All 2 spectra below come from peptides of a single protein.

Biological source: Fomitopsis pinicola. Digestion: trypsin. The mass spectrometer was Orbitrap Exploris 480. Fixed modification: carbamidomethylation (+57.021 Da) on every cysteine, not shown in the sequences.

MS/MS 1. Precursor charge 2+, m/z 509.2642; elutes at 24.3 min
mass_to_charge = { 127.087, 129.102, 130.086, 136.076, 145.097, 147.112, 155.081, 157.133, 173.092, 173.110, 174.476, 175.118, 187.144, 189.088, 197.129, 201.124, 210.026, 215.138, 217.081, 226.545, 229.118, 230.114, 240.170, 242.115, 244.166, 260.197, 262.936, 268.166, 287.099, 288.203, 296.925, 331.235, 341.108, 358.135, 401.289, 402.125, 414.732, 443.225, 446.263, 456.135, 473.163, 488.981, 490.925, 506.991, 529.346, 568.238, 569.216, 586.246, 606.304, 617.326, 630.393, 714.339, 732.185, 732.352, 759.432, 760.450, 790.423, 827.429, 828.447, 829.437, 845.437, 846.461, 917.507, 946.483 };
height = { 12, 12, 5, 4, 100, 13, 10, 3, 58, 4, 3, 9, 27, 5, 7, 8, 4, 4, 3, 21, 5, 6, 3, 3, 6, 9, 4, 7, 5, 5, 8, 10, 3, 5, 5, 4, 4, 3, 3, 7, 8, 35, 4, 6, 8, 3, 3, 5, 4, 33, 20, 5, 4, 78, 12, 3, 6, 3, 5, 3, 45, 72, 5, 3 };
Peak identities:
- y1, 147.112
- y2, 260.197
- y3, 331.235
- y4, 446.263
- y6, 617.326
- y7, 732.352
- y8, 845.437
- y9, 946.483
- b2, 173.092
- y1-H2O, 129.102
- y1-NH3, 130.086
- y7-H2O, 714.339
- y8-H2O, 827.429
- b2-H2O, 155.081
- b3-H2O, 268.166
- a2, 145.097
- internal TL-CO, 187.144
- internal TL-H2O, 197.129
- internal LD-CO, 201.124
- internal TL, 215.138
- internal LD, 229.118
- internal DGN, 287.099
- internal GNDA, 358.135
- internal DGND, 402.125
Assignment: ATLDGNDALK
Estimated probability: 0.99
Next best: none found
Looks chimeric with: TASETQLIR, 2+, precursor 509.78. Ions: y1 175.118, y2 288.203, y3 401.289, y4 529.346, y5 630.393, y6 759.432, y8 917.507

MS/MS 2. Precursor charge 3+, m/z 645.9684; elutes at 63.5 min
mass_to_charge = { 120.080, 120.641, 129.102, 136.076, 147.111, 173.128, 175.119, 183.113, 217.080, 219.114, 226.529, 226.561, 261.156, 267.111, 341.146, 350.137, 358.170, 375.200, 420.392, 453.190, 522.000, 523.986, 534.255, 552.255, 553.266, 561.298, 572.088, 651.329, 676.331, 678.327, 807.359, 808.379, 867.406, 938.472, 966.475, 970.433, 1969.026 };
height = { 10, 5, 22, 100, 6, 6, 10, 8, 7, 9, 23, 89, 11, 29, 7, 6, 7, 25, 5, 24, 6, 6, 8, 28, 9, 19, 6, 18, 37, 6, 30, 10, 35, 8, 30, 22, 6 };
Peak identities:
- y1, 147.111
- y2, 261.156
- y3, 375.200
- y5, 561.298
- y6, 676.331
- y7, 807.359
- y8, 970.433
- b2, 267.111
- b3, 453.190
- b4, 552.255
- b5, 651.329
- b7, 867.406
- b8, 966.475
- y1-H2O, 129.102
- y3-NH3, 358.170
- b4-H2O, 534.255
- a8, 938.472
- internal TD, 217.080
- Y immonium, 136.076
Assignment: EHWVVTDVYMDSVNNK
Estimated probability: 0.99
Next best: none found

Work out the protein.
Isocitrate dehydrogenase [NADP] (FOMPIDRAFT_1022528, S8EIW0, Fomitopsis schrenkii).

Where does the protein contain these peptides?
ATLDGNDALK (326-335), EHWVVTDVYMDSVNNK (371-386).

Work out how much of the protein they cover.
A total of 26 of 397 residues (7%).